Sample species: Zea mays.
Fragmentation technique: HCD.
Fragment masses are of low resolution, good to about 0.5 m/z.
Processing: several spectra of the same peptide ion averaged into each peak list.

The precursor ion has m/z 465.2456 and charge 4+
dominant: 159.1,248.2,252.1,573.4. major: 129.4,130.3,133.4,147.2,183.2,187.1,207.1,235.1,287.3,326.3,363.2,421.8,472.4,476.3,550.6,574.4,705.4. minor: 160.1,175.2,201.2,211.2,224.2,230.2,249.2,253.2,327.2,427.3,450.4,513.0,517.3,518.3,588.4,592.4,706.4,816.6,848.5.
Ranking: {"HNPGSVIHTVGWPLDTK": 0.99}
Modified residues: none
Formula: C84H128N24O24
Monoisotopic mass: 1856.9533 Da
Intensity explained: 66%
Bonds covered: 13 of 16
Residues whose order the peaks leave open: H1-N2, G4-V6
Fragment ions:
147.2 → y1
248.2 → y2
363.2 → y3
476.3 → y4
573.4 → y5
287.3 → y5(2+)
816.6 → y7
252.1 → b2
175.2 → b3(2+)
592.4 → b6
705.4 → b7
421.8 → b8(2+)
472.4 → b9(2+)
550.6 → b11(2+)
230.2 → y2-18
235.1 → b2-17
513.0 → b10-18(2+)
224.2 → a2
159.1 → Imm-W
574.4 → y5 M+1
706.4 → b7 M+1